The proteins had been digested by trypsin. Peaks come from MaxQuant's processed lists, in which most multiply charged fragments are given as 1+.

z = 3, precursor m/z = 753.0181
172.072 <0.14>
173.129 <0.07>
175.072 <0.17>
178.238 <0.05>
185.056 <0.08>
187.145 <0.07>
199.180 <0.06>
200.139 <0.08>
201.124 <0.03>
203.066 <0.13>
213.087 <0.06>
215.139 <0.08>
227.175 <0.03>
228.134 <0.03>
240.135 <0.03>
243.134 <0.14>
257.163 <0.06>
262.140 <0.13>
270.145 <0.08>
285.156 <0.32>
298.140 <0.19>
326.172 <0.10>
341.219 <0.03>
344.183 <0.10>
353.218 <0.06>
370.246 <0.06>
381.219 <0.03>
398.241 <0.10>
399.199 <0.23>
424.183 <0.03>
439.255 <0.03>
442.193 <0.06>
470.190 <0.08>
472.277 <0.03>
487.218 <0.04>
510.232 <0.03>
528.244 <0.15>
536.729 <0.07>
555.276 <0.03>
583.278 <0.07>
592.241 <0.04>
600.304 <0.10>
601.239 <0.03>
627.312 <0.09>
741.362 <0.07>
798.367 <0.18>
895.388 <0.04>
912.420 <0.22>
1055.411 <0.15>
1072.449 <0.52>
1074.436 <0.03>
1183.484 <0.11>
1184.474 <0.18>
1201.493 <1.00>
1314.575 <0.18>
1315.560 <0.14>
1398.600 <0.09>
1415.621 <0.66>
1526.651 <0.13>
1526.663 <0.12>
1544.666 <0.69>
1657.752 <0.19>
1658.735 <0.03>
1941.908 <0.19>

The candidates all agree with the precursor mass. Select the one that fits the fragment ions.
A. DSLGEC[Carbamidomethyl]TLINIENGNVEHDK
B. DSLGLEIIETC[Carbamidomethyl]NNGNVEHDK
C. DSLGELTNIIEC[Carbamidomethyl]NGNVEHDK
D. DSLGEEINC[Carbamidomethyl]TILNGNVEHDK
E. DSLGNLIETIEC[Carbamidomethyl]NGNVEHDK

Candidate E, DSLGNLIETIEC[Carbamidomethyl]NGNVEHDK. Compare the matched b and y ions: 9 for A, 9 for B, 14 for C, 9 for D and 18 for E.

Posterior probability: 99%
Matched peaks: 172.072: internal-GN; 173.129: internal-SL-CO; 175.072: a2; 185.056: b2-H2O; 187.145: internal-TI-CO; 199.180: internal-LI-CO; 200.139: internal-NL-CO; 201.124: internal-SL; 203.066: b2; 215.139: internal-TI; 227.175: internal-LI; 228.134: internal-NL; 243.134: internal-IE; 262.140: y2; 285.156: internal-LGN; 298.140: b3-H2O; 326.172: internal-IET-H2O; 341.219: internal-NLI; 344.183: internal-IET; 398.241: internal-LGNL; 399.199: y3; 470.190: b5-NH3; 487.218: b5; 510.232: y4-H2O; 528.244: y4; 536.729: y9++; 583.278: b6-NH3; 592.241: y10-H2O++; 600.304: b6; 627.312: y5; 741.362: y6; 798.367: y7; 895.388: y8-NH3; 912.420: y8; 1055.411: y9-NH3; 1072.449: y9; 1183.484: y10-H2O; 1184.474: y10-NH3; 1201.493: y10; 1314.575: y11; 1398.600: y12-NH3; 1415.621: y12; 1526.651: y13-H2O; 1544.666: y13; 1657.752: y14; 1941.908: y17